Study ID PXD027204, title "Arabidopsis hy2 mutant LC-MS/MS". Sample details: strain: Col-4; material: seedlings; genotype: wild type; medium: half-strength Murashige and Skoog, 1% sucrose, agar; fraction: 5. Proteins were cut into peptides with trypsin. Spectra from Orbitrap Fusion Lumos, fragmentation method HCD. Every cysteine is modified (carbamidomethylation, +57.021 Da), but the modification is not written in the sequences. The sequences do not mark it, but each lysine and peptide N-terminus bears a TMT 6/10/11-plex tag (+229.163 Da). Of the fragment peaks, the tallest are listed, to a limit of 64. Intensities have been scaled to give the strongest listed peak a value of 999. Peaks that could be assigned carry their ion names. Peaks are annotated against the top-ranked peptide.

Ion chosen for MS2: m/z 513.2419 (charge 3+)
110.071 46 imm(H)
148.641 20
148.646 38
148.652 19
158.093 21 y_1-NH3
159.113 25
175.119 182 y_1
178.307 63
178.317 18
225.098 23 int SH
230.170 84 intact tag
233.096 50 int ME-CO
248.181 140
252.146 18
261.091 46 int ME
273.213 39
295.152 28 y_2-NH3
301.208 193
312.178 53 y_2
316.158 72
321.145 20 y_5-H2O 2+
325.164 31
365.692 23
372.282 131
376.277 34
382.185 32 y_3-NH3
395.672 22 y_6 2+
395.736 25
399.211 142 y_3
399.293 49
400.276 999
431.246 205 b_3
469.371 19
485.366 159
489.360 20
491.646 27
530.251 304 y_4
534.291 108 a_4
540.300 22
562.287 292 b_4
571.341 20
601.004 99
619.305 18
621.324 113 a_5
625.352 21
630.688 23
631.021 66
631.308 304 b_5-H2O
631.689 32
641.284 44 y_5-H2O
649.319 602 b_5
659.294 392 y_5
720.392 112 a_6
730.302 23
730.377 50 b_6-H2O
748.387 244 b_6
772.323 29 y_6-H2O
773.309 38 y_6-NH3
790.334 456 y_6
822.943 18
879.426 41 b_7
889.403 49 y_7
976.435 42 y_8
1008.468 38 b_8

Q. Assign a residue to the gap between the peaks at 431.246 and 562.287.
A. The residue matching the gap of 131.041 is methionine (M), residue mass 131.040.

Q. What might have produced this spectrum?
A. GSGMSVMEMSHR (very high, 99%)

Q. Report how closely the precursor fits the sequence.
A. The theoretical value, m/z 513.2423, yields a relative error of -0.7 ppm.

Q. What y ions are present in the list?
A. y1, y2, y3, y4, y5, y6, y7 and y8.